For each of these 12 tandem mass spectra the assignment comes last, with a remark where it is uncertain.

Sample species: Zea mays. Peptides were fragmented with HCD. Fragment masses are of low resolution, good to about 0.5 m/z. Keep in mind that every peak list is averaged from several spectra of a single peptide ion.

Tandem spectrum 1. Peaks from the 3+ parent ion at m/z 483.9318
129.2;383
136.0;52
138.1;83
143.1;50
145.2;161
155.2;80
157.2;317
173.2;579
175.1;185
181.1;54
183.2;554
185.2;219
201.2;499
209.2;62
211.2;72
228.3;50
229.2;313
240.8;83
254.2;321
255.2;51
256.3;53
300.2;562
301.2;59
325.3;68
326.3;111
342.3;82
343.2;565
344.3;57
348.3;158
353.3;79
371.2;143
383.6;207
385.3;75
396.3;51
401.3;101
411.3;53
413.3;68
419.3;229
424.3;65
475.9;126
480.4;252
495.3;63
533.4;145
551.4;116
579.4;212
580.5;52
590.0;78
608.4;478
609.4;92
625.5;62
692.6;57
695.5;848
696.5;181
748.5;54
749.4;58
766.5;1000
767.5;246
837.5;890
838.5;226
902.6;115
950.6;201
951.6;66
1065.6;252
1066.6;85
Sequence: VTALDLAASGAHPAR
Assignment confidence: secure, 99%
Other candidates: none in contention
Molecular formula: C62H104N20O20; Residues whose order the peaks leave open: V1-T2, P13-A14
Assignments:
129.2;383 = ?
136.0;52 = ?
138.1;83 = ?
143.1;50 = ?
145.2;161 = ?
155.2;80 = ?
157.2;317 = y1-H2O
173.2;579 = a2
175.1;185 = y1
181.1;54 = ?
183.2;554 = b2-H2O
185.2;219 = ?
201.2;499 = b2
209.2;62 = ?
211.2;72 = ?
228.3;50 = y2-H2O
229.2;313 = ?
240.8;83 = y4 2+
254.2;321 = b3-H2O
255.2;51 = ?
256.3;53 = ?
300.2;562 = ?
301.2;59 = ?
325.3;68 = y3-H2O
326.3;111 = y3-NH3
342.3;82 = ?
343.2;565 = y3
344.3;57 = ?
348.3;158 = y7 2+
353.3;79 = ?
371.2;143 = ?
383.6;207 = y8 2+
385.3;75 = b4
396.3;51 = ?
401.3;101 = ?
411.3;53 = ?
413.3;68 = ?
419.3;229 = y9 2+
424.3;65 = ?
475.9;126 = y10 2+
480.4;252 = y4
495.3;63 = ?
533.4;145 = y11 2+ or y5-H2O
551.4;116 = y5
579.4;212 = ?
580.5;52 = ?
590.0;78 = y12 2+
608.4;478 = y6
609.4;92 = y6 iso1
625.5;62 = y13 2+
692.6;57 = ?
695.5;848 = y7
696.5;181 = y7 iso1
748.5;54 = y8-H2O
749.4;58 = y8-NH3
766.5;1000 = y8
767.5;246 = y8 iso1
837.5;890 = y9
838.5;226 = y9 iso1
902.6;115 = ?
950.6;201 = y10
951.6;66 = y10 iso1
1065.6;252 = y11
1066.6;85 = y11 iso1

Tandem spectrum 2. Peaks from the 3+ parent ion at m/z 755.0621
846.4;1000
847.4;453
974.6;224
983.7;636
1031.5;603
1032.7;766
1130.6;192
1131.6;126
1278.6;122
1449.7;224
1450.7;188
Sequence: VVVDSSNLGDFVGKPVFQAER
Assignment confidence: probable, 90%
Other candidates: none in contention
Molecular formula: C101H159N27O32; From protein: Lon protease homolog, mitochondrial (LON2, P93648); Location: 749-769; Taxon: Zea mays; Residues whose order the peaks leave open: D4-L8, G9-F11, P15-R21
Assignments:
846.4;1000 = y7
847.4;453 = y7 iso1
974.6;224 = y8
983.7;636 = y18 2+
1031.5;603 = y9
1032.7;766 = y19 2+
1130.6;192 = y10
1131.6;126 = y10 iso1
1278.6;122 = ?
1449.7;224 = y13
1450.7;188 = y13 iso1

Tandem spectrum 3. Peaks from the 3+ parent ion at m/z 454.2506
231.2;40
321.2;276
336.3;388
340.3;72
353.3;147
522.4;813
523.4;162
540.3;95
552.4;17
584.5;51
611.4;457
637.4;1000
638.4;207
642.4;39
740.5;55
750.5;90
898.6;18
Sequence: VVHQFLDLAYR
Assignment confidence: probable, 90%
Other candidates: none in contention
Molecular formula: C64H97N17O16; Residues whose order the peaks leave open: V1-H3, Q4-F5, L8-R11
Assignments:
231.2;40 = ?
321.2;276 = y2-NH3
336.3;388 = b3
340.3;72 = ?
353.3;147 = ?
522.4;813 = y4
523.4;162 = y4 iso1
540.3;95 = ?
552.4;17 = ?
584.5;51 = ?
611.4;457 = b5
637.4;1000 = y5
638.4;207 = y5 iso1
642.4;39 = ?
740.5;55 = ?
750.5;90 = y6
898.6;18 = ?

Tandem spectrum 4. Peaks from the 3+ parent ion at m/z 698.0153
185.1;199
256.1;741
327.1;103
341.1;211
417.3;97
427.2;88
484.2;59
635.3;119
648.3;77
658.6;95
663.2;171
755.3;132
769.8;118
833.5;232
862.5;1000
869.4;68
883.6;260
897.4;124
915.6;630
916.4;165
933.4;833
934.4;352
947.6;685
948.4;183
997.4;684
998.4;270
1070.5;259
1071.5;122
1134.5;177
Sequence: VVGIGGTAGM[Oxidation]VHPSTGYM[Oxidation]VAR
Assignment confidence: probable, 90%
Other candidates: none in contention
Molecular formula: C89H146N26O28S2; Residues whose order the peaks leave open: G5-T7, A8-V11, P13-R21
Assignments:
185.1;199 = b4 2+
256.1;741 = b3
327.1;103 = y3-H2O
341.1;211 = a4
417.3;97 = ?
427.2;88 = ?
484.2;59 = ?
635.3;119 = ?
648.3;77 = ?
658.6;95 = ?
663.2;171 = ?
755.3;132 = y14 2+
769.8;118 = ?
833.5;232 = ?
862.5;1000 = y17 2+
869.4;68 = ?
883.6;260 = ?
897.4;124 = ?
915.6;630 = ?
916.4;165 = ?
933.4;833 = ?
934.4;352 = ?
947.6;685 = y19 2+
948.4;183 = ?
997.4;684 = y9
998.4;270 = y9 iso1
1070.5;259 = ?
1071.5;122 = ?
1134.5;177 = y10

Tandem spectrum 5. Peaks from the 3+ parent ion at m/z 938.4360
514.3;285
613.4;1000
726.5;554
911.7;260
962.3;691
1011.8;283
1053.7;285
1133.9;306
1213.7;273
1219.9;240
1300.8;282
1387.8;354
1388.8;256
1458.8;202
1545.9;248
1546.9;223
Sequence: YDPATDEVTEFSASSC[Carbamidomethyl]LTLLHSVDR
Assignment confidence: secure, 99%
Other candidates: none in contention
Molecular formula: C120H185N31O45S; Residues whose order the peaks leave open: Y1-P3, A4-T5, D6-E7, E10-F11, L17-L19, H21-R25
Assignments:
514.3;285 = ?
613.4;1000 = y5
726.5;554 = y6
911.7;260 = y16 2+
962.3;691 = y17 2+
1011.8;283 = y18 2+
1053.7;285 = y9
1133.9;306 = y20 2+
1213.7;273 = y10
1219.9;240 = y22 2+
1300.8;282 = y11
1387.8;354 = y12
1388.8;256 = y12 iso1
1458.8;202 = y13
1545.9;248 = y14
1546.9;223 = y14 iso1

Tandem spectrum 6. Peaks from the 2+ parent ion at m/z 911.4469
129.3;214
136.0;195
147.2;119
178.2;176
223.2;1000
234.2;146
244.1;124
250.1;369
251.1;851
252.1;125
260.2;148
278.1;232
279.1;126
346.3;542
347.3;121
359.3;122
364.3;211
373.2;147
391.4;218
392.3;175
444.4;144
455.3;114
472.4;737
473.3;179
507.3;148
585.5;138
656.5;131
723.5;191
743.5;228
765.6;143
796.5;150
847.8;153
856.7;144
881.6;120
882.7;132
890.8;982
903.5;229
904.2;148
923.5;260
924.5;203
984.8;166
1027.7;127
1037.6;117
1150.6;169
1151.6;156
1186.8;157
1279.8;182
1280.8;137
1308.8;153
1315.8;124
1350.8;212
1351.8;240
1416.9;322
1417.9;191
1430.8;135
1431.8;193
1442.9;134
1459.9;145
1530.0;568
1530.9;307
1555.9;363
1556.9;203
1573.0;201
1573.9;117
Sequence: VSDGLAENLSLSEAW[Oxidation]SK
Assignment confidence: probable, 90%
Other candidates: none in contention
Molecular formula: C78H124N20O30; From protein: Photosystem II CP47 reaction center protein (psbB, P05641); Location: 288-304; Taxon: Zea mays; Residues whose order the peaks leave open: V1-G4, N8-L9, S10-L11, A14-W15
Assignments:
129.3;214 = ?
136.0;195 = ?
147.2;119 = y1
178.2;176 = ?
223.2;1000 = ?
234.2;146 = y2
244.1;124 = ?
250.1;369 = ?
251.1;851 = ?
252.1;125 = ?
260.2;148 = ?
278.1;232 = ?
279.1;126 = ?
346.3;542 = ?
347.3;121 = ?
359.3;122 = b4
364.3;211 = ?
373.2;147 = ?
391.4;218 = ?
392.3;175 = ?
444.4;144 = a5
455.3;114 = ?
472.4;737 = b5
473.3;179 = b5 iso1
507.3;148 = y4
585.5;138 = ?
656.5;131 = ?
723.5;191 = y6
743.5;228 = ?
765.6;143 = ?
796.5;150 = ?
847.8;153 = ?
856.7;144 = ?
881.6;120 = b9-H2O
882.7;132 = ?
890.8;982 = ?
903.5;229 = ?
904.2;148 = ?
923.5;260 = y8
924.5;203 = ?
984.8;166 = ?
1027.7;127 = ?
1037.6;117 = ?
1150.6;169 = y10
1151.6;156 = y10 iso1
1186.8;157 = b12
1279.8;182 = y11
1280.8;137 = y11 iso1
1308.8;153 = ?
1315.8;124 = b13
1350.8;212 = y12
1351.8;240 = ?
1416.9;322 = ?
1417.9;191 = ?
1430.8;135 = ?
1431.8;193 = ?
1442.9;134 = ?
1459.9;145 = ?
1530.0;568 = ?
1530.9;307 = ?
1555.9;363 = ?
1556.9;203 = ?
1573.0;201 = ?
1573.9;117 = ?

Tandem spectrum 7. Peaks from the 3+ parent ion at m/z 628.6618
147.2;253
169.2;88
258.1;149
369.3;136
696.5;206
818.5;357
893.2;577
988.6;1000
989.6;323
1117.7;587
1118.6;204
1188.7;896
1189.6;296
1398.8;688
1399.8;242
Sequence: VTDGLPLAEGLDDGRDLK
Assignment confidence: probable, 90%
Other candidates: none in contention
Molecular formula: C80H134N22O30; Residues whose order the peaks leave open: T2-L5, P6-L7, G10-L11, D12-L17
Assignments:
147.2;253 = y1
169.2;88 = ?
258.1;149 = ?
369.3;136 = ?
696.5;206 = b7
818.5;357 = y7
893.2;577 = y17 2+
988.6;1000 = y9
989.6;323 = y9 iso1
1117.7;587 = y10
1118.6;204 = y10 iso1
1188.7;896 = y11
1189.6;296 = y11 iso1
1398.8;688 = y13
1399.8;242 = y13 iso1

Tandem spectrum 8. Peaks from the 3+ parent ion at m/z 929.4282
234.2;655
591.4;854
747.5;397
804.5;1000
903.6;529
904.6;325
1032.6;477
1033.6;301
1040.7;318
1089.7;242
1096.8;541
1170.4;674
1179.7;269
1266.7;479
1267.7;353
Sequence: WNFFNGMQQHVMSFEVGGVLEDSK
Assignment confidence: probable, 90%
Other candidates: none in contention
Molecular formula: C125H180N32O37S2; Residues whose order the peaks leave open: W1-F3, N5-M12, G18-V19, L20-D22, S23-K24
Assignments:
234.2;655 = y2
591.4;854 = y5
747.5;397 = y7
804.5;1000 = y8
903.6;529 = y9
904.6;325 = y9 iso1
1032.6;477 = y10
1033.6;301 = y10 iso1
1040.7;318 = ?
1089.7;242 = b19-H2O 2+
1096.8;541 = y20 2+
1170.4;674 = y21 2+
1179.7;269 = y11
1266.7;479 = y12
1267.7;353 = y12 iso1

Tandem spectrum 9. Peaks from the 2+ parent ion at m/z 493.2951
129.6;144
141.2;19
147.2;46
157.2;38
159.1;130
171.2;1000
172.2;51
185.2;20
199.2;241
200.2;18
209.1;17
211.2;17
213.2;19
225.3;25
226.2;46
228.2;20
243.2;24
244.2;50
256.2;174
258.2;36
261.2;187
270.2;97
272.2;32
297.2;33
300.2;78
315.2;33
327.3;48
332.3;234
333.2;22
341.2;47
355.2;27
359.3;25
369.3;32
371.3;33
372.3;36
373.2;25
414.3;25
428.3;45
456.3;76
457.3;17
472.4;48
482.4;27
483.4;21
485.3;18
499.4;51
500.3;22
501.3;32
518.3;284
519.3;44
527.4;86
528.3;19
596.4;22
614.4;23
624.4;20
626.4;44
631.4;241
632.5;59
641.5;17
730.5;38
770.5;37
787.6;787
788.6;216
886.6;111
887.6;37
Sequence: VVGVLWANK
Assignment confidence: secure, 99%
Other candidates: none in contention
Molecular formula: C47H76N12O11; Residues whose order the peaks leave open: none
Assignments:
129.6;144 = ?
141.2;19 = ?
147.2;46 = y1
157.2;38 = ?
159.1;130 = imm W
171.2;1000 = a2
172.2;51 = ?
185.2;20 = ?
199.2;241 = b2
200.2;18 = ?
209.1;17 = ?
211.2;17 = ?
213.2;19 = ?
225.3;25 = ?
226.2;46 = ?
228.2;20 = a3
243.2;24 = y2-H2O
244.2;50 = y2-NH3
256.2;174 = b3
258.2;36 = ?
261.2;187 = y2
270.2;97 = ?
272.2;32 = ?
297.2;33 = ?
300.2;78 = ?
315.2;33 = y3-NH3
327.3;48 = a4
332.3;234 = y3
333.2;22 = ?
341.2;47 = ?
355.2;27 = b4
359.3;25 = ?
369.3;32 = ?
371.3;33 = ?
372.3;36 = ?
373.2;25 = ?
414.3;25 = ?
428.3;45 = ?
456.3;76 = ?
457.3;17 = ?
472.4;48 = ?
482.4;27 = ?
483.4;21 = ?
485.3;18 = ?
499.4;51 = ?
500.3;22 = ?
501.3;32 = y4-NH3
518.3;284 = y4
519.3;44 = y4 iso1
527.4;86 = ?
528.3;19 = ?
596.4;22 = ?
614.4;23 = y5-NH3
624.4;20 = ?
626.4;44 = a6
631.4;241 = y5
632.5;59 = y5 iso1
641.5;17 = ?
730.5;38 = y6
770.5;37 = y7-NH3
787.6;787 = y7
788.6;216 = y7 iso1
886.6;111 = y8
887.6;37 = y8 iso1

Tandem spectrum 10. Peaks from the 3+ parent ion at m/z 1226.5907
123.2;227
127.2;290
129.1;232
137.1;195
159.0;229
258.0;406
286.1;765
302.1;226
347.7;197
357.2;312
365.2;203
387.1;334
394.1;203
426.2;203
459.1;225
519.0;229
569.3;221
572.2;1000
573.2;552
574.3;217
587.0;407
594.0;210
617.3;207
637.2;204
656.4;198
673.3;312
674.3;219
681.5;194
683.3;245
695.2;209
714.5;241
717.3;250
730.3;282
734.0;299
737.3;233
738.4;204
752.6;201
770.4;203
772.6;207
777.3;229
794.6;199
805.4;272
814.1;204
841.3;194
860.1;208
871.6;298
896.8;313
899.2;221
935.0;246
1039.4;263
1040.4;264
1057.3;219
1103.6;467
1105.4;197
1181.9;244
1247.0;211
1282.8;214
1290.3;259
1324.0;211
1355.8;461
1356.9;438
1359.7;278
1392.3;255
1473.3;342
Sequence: VWAETFYAM[Oxidation]AENN[Deamidated]VMFEGILLKPSM[Oxidation]VTPGAEAK
Assignment confidence: uncertain, 50%
Other candidates: VWAETFYAMAENN[Deamidated]VM[Oxidation]FEGILLKPSM[Oxidation]VTPGAEAK (uncertain, 40%)
The peaks do not settle the modification site.
Assignments for the leading candidate:
123.2;227 = ?
127.2;290 = ?
129.1;232 = y1-H2O
137.1;195 = ?
159.0;229 = imm W
258.0;406 = a2
286.1;765 = b2
302.1;226 = ?
347.7;197 = ?
357.2;312 = b3
365.2;203 = ?
387.1;334 = y8 2+
394.1;203 = ?
426.2;203 = ?
459.1;225 = ?
519.0;229 = ?
569.3;221 = b5-H2O
572.2;1000 = y6
573.2;552 = ?
574.3;217 = ?
587.0;407 = ?
594.0;210 = ?
617.3;207 = ?
637.2;204 = ?
656.4;198 = ?
673.3;312 = y7
674.3;219 = ?
681.5;194 = ?
683.3;245 = ?
695.2;209 = ?
714.5;241 = ?
717.3;250 = ?
730.3;282 = ?
734.0;299 = ?
737.3;233 = ?
738.4;204 = ?
752.6;201 = ?
770.4;203 = ?
772.6;207 = ?
777.3;229 = ?
794.6;199 = ?
805.4;272 = ?
814.1;204 = ?
841.3;194 = ?
860.1;208 = ?
871.6;298 = ?
896.8;313 = ?
899.2;221 = ?
935.0;246 = ?
1039.4;263 = ?
1040.4;264 = ?
1057.3;219 = ?
1103.6;467 = y11
1105.4;197 = ?
1181.9;244 = y22 2+
1247.0;211 = y23 2+
1282.8;214 = ?
1290.3;259 = ?
1324.0;211 = ?
1355.8;461 = y25 2+
1356.9;438 = ?
1359.7;278 = ?
1392.3;255 = ?
1473.3;342 = ?

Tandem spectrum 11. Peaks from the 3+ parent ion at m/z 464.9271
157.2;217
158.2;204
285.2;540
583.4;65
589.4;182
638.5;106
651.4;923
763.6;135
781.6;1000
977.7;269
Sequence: VQGMPVSLSPLHK
Assignment confidence: probable, 90%
Other candidates: none in contention
Molecular formula: C62H105N17O17S; Residues whose order the peaks leave open: V1-Q2, P5-V6, S7-K13
Assignments:
157.2;217 = ?
158.2;204 = ?
285.2;540 = b3
583.4;65 = y11 2+
589.4;182 = ?
638.5;106 = y12-H2O 2+
651.4;923 = ?
763.6;135 = y7-H2O
781.6;1000 = y7
977.7;269 = y9

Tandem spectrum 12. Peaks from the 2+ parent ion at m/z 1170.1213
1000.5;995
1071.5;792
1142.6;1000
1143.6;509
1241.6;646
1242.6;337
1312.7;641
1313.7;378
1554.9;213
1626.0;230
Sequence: WTVQQAAELAVAAPTIAASLDGR
Assignment confidence: probable, 90%
Other candidates: none in contention
Molecular formula: C103H167N29O33; Residues whose order the peaks leave open: W1-A6, E8-L9, P14-R23
Assignments:
1000.5;995 = y10
1071.5;792 = y11
1142.6;1000 = y12
1143.6;509 = y12 iso1
1241.6;646 = y13
1242.6;337 = y13 iso1
1312.7;641 = y14
1313.7;378 = y14 iso1
1554.9;213 = y16
1626.0;230 = y17